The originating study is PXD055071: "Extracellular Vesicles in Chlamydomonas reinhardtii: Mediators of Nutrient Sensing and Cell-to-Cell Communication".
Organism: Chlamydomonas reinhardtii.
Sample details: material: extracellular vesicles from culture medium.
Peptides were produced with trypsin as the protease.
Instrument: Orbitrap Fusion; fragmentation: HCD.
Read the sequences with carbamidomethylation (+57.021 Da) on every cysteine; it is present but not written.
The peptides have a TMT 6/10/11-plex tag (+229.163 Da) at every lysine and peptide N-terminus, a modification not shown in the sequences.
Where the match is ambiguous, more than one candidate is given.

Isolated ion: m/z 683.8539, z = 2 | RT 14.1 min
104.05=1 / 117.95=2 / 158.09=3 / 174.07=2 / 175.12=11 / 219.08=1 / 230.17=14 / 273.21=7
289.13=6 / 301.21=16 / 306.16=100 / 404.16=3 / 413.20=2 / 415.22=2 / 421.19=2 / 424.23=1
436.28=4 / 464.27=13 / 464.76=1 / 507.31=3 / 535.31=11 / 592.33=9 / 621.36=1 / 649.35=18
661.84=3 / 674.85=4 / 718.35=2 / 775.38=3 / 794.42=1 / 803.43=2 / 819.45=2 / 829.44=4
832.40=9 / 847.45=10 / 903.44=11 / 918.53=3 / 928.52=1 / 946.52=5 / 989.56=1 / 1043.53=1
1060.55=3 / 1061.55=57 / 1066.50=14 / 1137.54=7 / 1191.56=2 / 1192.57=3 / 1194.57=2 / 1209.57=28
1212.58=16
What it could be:
#1 AYAGGPTVDMR | 0.99
PTMs: only the fixed ones; Mass error: +1.4 ppm; Organism: Chlamydomonas reinhardtii
Peaks accounted for:
306.16: y2
1061.55: b9
649.35: b5
301.21: b1
1066.50: y10
230.17: tag ion
464.27: b2
535.31: b3
903.44: y9
175.12: y1
847.45: b7
832.40: y8
592.33: b4
273.21: a1
289.13: y2-NH3
946.52: b8
829.44: b7-H2O
436.28: a2
674.85: p-H2O²⁺
404.16: y3-NH3
158.09: y1-NH3
918.53: a8
507.31: a3
775.38: y7
819.45: a7
413.20: internal PTVD
718.35: y6
421.19: y3
928.52: b8-H2O
104.05: imm M
1043.53: b9-H2O